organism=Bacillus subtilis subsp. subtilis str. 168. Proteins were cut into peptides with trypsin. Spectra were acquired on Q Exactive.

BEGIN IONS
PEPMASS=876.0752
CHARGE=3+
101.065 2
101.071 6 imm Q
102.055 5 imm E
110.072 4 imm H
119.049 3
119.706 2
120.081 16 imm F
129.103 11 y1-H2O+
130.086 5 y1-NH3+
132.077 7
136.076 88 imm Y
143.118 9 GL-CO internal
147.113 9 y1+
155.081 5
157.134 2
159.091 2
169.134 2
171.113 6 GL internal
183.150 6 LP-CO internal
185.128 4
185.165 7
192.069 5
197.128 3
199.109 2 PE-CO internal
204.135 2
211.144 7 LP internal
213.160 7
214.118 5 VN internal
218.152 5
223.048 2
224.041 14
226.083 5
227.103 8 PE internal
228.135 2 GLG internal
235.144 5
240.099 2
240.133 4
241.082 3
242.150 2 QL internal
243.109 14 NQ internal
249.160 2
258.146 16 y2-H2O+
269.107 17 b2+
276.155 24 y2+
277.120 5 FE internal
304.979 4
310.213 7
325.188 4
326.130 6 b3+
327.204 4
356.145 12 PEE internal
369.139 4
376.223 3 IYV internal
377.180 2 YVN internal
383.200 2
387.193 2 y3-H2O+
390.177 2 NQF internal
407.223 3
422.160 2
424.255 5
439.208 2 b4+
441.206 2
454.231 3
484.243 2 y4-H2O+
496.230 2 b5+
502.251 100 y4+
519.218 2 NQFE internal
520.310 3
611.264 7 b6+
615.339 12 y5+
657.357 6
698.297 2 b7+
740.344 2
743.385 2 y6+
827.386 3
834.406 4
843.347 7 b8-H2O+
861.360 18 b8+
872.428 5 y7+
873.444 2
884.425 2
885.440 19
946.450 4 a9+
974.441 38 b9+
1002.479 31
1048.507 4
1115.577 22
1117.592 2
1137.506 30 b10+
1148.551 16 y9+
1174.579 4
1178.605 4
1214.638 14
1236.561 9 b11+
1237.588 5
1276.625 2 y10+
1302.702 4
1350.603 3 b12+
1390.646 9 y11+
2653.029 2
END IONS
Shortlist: {"MHGLGN(+0.98)SYIYVNQFEEQLPEEK": "99%"}
Elemental formula: C117H172N28O39S; Precursor mass error: -0.7 ppm; Matched intensity: 68%; Backbone bonds with an ion: 18 of 21; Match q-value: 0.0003; Neutral mass: 2625.204 Da